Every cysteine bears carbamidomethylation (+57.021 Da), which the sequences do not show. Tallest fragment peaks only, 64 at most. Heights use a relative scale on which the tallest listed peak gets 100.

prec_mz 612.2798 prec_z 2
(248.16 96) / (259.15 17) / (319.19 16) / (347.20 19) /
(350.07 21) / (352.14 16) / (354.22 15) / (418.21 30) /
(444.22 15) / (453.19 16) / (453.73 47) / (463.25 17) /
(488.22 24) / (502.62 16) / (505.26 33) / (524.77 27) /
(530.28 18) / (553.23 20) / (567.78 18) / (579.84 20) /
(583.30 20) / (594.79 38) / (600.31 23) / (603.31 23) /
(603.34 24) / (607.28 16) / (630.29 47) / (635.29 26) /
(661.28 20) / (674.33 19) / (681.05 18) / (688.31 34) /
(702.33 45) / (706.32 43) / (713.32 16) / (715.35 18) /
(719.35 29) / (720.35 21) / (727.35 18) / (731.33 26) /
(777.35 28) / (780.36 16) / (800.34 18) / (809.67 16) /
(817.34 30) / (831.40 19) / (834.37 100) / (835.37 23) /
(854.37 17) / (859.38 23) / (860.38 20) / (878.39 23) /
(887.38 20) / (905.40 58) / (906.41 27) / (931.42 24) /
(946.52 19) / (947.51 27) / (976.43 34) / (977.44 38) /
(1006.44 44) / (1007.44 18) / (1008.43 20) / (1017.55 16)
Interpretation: AQFGSDLDAATQ
How sure: very likely
Other contenders: -
Modifications: none
Explained intensity: 39%
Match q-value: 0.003
Taxon: Homo sapiens
Measured neutral mass: 1222.545 Da
Specificity: one end was not made by the enzyme
Fragment ions: 248.16 -> y2; 505.26 -> y5; 347.20 -> b3; 719.35 -> b7; 834.37 -> b8; 905.40 -> b9; 976.43 -> b10; 488.22 -> y5-NH3; 600.31 -> y6-H2O; 715.35 -> y7-H2O; 859.38 -> y9-H2O; 702.33 -> b7-NH3; 817.34 -> b8-NH3; 887.38 -> b9-H2O; 463.25 -> a5; 319.19 -> y3 or a3; 603.34 -> precursor-H2O^2+; 835.37 -> b8 isotope; 906.41 -> b9 isotope

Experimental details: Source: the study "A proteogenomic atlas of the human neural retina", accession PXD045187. Sample: Homo sapiens. Protein cleavage by chymotrypsin. Instrument for these spectra: timsTOF Pro 2. Fragment tolerance: 0.5 m/z.